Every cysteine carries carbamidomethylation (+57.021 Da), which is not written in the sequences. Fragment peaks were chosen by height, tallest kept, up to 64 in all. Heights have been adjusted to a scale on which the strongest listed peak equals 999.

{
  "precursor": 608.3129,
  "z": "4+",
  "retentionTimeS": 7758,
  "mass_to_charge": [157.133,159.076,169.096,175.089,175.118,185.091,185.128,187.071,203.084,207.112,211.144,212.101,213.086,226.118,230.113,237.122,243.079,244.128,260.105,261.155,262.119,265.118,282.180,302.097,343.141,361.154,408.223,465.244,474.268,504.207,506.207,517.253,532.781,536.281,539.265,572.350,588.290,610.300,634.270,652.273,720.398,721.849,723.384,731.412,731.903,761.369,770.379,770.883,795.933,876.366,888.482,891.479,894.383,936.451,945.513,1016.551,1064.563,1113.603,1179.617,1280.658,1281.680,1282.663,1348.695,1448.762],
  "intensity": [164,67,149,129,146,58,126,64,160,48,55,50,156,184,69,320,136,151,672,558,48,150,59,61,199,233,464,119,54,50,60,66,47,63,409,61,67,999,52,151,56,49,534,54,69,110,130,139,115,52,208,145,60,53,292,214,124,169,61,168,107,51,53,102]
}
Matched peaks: 261.155 y2 +NK, 408.223 y3 +F, 539.265 y4 +M, 610.300 y5 +A, 723.384 y6 +I, 891.479 y8 +PA, 260.105 b2 +MQ, 361.154 b3 +T, 652.273 b6 +YAG, 770.379 b15^2, 244.128 y2-NH3, 243.079 b2-NH3, 343.141 b3-H2O, 506.207 b4-H2O, 634.270 b6-H2O, 157.133 internal AL-CO, 169.096 internal PA, 175.089 internal AM-CO, 185.091 internal DP-CO, 185.128 internal AL, 203.084 internal AM, 212.101 internal QT-H2O, 213.086 internal DP, 226.118 internal AGP, 230.113 internal QT, 237.122 internal TY-CO, 262.119 internal FN, 265.118 internal TY, 282.180 internal PAL, 465.244 internal HVID, 770.883 b15^2 isotope
Possible sequences:
1) MQTYAGPALAAHVIDPAIAMFNK (good, 90%)
Mods: none
Calculated monoisotopic mass: 2429.2236 Da
Backbone bonds with an ion: 9 of 22
Precursor neutral mass: 2429.222 Da
Residues the ladder does not order: M1-Q2, Y4-G6, P7-D15, P16-A17, N22-K23

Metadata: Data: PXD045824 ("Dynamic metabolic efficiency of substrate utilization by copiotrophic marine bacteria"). Species listed for the study: Alteromonas macleodii and Ruegeria pomeroyi DSS-3. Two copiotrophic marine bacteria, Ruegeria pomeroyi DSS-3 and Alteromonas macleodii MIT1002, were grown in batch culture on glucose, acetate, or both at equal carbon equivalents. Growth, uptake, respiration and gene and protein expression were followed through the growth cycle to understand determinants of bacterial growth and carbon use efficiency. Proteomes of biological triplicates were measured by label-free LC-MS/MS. Sample conditions: strain: DSS-3; material: cells; medium: acetate. Protein digestion was performed with trypsin. Data acquired on Orbitrap Fusion.